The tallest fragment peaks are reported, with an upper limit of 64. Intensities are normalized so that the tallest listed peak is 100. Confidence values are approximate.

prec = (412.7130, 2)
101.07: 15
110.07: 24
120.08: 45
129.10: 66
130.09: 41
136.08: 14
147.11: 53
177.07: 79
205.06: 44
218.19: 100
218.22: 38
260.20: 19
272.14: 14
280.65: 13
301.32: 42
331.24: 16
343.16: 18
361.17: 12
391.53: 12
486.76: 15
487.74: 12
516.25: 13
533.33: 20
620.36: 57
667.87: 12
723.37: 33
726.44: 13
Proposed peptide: TCSTTALK
ID confidence: 0.99
Modified residues: none
Monoisotopic mass: 823.4110 Da
Bond coverage: 6 of 7
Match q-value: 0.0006
Protein match: Heterochromatin protein 1-binding protein 3 (Hp1bp3, Q3TEA8)
Residues: 358-365
Measured neutral mass: 823.411 Da
Ions assigned: 147.11 is y(1) | 260.20 is y(2) | 331.24 is y(3) | 533.33 is y(5) | 620.36 is y(6) | 723.37 is y(7) | 205.06 is b(2) | 129.10 is y(1)-H2O | 130.09 is y(1)-NH3 | 177.07 is a(2) | 361.17 is int STTA

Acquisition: The sample analysed here came from Mus musculus. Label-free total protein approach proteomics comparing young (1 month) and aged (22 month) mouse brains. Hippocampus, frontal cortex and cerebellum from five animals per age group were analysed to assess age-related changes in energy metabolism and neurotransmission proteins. Conditions of this sample: strain: C57BL/10J; extract: SDS lysate, MED FASP LysC and trypsin digest. Digestion: trypsin. Mass spectrometer Q Exactive HF, fragmentation HCD.